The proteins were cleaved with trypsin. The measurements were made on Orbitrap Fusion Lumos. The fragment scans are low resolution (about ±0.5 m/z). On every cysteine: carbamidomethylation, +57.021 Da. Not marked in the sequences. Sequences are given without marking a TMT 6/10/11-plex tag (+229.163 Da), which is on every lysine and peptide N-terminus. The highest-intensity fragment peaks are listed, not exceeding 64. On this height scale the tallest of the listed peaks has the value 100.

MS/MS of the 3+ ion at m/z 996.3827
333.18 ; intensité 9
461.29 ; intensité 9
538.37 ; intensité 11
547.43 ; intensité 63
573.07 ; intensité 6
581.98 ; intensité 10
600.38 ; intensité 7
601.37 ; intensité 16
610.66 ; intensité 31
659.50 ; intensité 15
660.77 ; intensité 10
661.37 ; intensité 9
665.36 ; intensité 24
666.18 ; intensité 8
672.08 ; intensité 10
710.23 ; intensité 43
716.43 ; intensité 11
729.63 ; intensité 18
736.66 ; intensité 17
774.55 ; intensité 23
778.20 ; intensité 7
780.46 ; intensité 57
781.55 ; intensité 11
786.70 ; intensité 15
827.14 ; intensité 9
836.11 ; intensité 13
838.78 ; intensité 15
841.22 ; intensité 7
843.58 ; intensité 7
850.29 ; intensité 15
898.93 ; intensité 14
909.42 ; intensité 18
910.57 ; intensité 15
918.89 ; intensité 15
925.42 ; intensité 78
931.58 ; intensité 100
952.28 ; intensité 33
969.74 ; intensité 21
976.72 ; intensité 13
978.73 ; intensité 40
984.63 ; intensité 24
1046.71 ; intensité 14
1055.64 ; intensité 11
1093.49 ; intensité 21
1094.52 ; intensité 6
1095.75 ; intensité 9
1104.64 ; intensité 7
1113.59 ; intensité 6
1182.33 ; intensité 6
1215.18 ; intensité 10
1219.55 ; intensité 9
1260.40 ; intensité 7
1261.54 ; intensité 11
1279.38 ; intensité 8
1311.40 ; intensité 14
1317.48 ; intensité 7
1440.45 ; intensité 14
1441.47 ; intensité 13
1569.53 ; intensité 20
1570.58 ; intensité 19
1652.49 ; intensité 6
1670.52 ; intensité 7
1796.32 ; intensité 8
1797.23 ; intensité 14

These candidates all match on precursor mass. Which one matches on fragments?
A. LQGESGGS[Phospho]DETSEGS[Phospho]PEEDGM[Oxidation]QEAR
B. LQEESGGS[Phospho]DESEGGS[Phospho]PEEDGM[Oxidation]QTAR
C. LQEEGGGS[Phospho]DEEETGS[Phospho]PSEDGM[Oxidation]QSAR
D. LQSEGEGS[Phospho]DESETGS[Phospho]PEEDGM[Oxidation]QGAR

C, namely LQEEGGGS[Phospho]DEEETGS[Phospho]PSEDGM[Oxidation]QSAR. Number of matched b and y ions: 1 for A, 3 for B, 22 for C and 3 for D.

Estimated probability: 0.98
Fragment ions: [(333.18, "y3"), (461.29, "y4"), (547.43, "y10++"), (581.98, "y11-H3PO4++"), (600.38, "b3"), (610.66, "y12-H3PO4++"), (659.50, "y12++"), (660.77, "y13-H3PO4++"), (665.36, "y6"), (666.18, "y6 isotope"), (710.23, "y13++"), (729.63, "b4"), (736.66, "b12-H3PO4++"), (774.55, "y14++"), (780.46, "y7"), (781.55, "y7 isotope"), (786.70, "b5 or b13-H3PO4++"), (827.14, "b13-H2O++"), (836.11, "b13++"), (838.78, "y15++"), (843.58, "b6"), (898.93, "b15-H3PO4++"), (909.42, "y8"), (1055.64, "b18-H3PO4++"), (1093.49, "y10"), (1094.52, "y10 isotope"), (1104.64, "b18++"), (1215.18, "b21-H3PO4++"), (1219.55, "y12-H3PO4"), (1260.40, "y11"), (1279.38, "b22-H3PO4++"), (1311.40, "b10"), (1317.48, "y12"), (1440.45, "b11"), (1441.47, "b11 isotope"), (1569.53, "b12"), (1570.58, "b12 isotope"), (1670.52, "b13")]